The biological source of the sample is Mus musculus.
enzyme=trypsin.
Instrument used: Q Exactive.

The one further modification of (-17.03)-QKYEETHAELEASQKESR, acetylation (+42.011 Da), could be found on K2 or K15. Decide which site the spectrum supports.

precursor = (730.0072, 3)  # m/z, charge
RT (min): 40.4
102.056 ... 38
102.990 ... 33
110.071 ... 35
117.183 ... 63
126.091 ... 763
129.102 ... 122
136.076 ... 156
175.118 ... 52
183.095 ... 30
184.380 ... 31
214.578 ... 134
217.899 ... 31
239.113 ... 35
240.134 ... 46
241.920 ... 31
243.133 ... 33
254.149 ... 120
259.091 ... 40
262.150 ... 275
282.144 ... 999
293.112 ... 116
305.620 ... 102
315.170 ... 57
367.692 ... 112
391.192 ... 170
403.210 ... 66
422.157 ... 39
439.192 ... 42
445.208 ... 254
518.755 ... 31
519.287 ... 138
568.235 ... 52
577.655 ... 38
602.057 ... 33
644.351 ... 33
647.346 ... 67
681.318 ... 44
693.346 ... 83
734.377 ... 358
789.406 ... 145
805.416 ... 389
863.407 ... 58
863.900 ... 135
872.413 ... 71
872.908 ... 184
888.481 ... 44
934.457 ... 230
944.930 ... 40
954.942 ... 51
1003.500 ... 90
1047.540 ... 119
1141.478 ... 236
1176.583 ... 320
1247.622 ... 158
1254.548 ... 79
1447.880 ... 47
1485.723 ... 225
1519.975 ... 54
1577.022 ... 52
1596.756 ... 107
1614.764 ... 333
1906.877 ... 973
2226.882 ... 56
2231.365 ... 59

With the modification at K2, the peptide reads (-17.03)-QK(+42.01)YEETHAELEASQKESR. b2 at 282.144, y7 at 805.416 and y16 at 1906.877 will fit K2 but will not fit K15.

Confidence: 0.99
Marked peaks: 102.056 (imm(E)), 110.071 (imm(H)), 126.091 (imm(K(ac)-NH3)), 136.076 (imm(Y)), 175.118 (y1), 239.113 (internal TH), 243.133 (internal EL), 254.149 (a2), 259.091 (internal EE), 262.150 (y2), 282.144 (b2), 293.112 (internal YE), 315.170 (y5-H2O²⁺), 367.692 (y6²⁺), 391.192 (y3), 403.210 (y7²⁺), 422.157 (internal YEE), 439.192 (internal ETHA), 445.208 (b3), 519.287 (y4), 647.346 (y5), 734.377 (y6), 805.416 (y7), 863.407 (y15-H2O²⁺), 863.900 (y15-NH3²⁺), 872.413 (y15²⁺), 934.457 (y8), 944.930 (y16-H2O²⁺), 1047.540 (y9), 1141.478 (b9), 1176.583 (y10), 1247.622 (y11), 1485.723 (y13), 1596.756 (y14-H2O), 1614.764 (y14), 1906.877 (y16)